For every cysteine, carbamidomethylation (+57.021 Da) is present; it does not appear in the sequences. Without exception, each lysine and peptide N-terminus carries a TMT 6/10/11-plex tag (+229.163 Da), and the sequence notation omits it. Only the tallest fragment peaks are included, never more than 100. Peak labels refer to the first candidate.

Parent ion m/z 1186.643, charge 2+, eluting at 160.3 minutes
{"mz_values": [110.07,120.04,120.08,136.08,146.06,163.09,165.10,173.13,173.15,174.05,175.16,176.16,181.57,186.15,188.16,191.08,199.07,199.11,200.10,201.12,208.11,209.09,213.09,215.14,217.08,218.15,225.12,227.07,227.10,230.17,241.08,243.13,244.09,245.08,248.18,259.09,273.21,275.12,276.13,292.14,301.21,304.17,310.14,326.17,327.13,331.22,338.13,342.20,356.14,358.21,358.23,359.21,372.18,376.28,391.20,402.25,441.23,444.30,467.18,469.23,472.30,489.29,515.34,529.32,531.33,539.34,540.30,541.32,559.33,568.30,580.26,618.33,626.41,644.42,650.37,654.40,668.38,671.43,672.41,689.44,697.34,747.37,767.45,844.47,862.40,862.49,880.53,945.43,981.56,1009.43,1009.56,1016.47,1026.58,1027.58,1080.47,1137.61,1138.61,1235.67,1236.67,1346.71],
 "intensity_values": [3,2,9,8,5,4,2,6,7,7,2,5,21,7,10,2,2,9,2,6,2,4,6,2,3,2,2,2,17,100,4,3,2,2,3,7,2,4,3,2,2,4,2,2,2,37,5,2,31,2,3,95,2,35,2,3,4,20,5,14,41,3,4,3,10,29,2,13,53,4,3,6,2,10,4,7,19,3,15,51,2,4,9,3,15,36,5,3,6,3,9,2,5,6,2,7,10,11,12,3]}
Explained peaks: 376.28: y1 +K; 539.34: y2 +Y; 668.38: y3 +E; 767.45: y4 +V; 880.53: y5 +L; 1138.61: y7 +EE; 1235.67: y8 +P; 359.21: b1 +E; 472.30: b2 +I; 559.33: b3 +S; 672.41: b4 +L; 862.49: b5 +W(+3.99); 1009.56: b6 +F; 1137.61: b7 +Q; 650.37: y3-18; 541.32: b3-18; 654.40: b4-18; 844.47: b5-18; 331.22: a1; 444.30: a2; 531.33: a3; 644.42: a4; 981.56: a6; 173.13: internal IS-28; 199.11: internal PE-28; 201.12: internal IS; 209.09: internal PE-18; 215.14: internal EL-28; 225.12: internal EL-18; 227.10: internal PE; 241.08: internal EE-18; 243.13: internal EL; 259.09: internal EE; 276.13: internal FQ; 304.17: internal LW(+3.99); 338.13: internal PEE-18; 342.20: internal ELV; 356.14: internal PEE; 372.18: internal EEL; 391.20: internal SLW(+3.99); 469.23: internal PEEL; 568.30: internal PEELV; 697.34: internal PEELVE; 120.08: immonium F; 136.08: immonium Y; 230.17: whole tag; 1236.67: y8 M+1
Ranked matches: {"EISLW(+3.99)FQPEELVEYK": "90%"}
PTMs: oxidation to kynurenine on W5
Chemical formula: C106[13C]8H172N20[15N]2O32
Explained intensity: 74%
Bond coverage: 13 of 14
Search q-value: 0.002
Taxon: Mus musculus
Measured neutral mass: 2371.271 Da
Order taken from the database: none

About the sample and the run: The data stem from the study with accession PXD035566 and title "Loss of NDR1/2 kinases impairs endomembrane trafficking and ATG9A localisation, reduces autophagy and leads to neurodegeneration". The biological source of the sample is Mus musculus. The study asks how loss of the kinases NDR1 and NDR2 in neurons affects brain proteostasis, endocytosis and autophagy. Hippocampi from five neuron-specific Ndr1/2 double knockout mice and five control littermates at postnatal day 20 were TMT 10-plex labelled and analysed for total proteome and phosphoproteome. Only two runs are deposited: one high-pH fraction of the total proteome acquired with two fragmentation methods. Conditions of this sample: strain: C57BL/6J background; material: hippocampus; time: postnatal day 20; extract: total proteome (phospho-enrichment flow-through), high-pH reversed-phase fraction; tmt mix: 5 control and 5 Ndr1/2 double knockout hippocampi; fraction: high-pH fraction 4. Enzyme used for proteolysis: trypsin. The spectra come from Orbitrap Eclipse, and fragmentation was by HCD.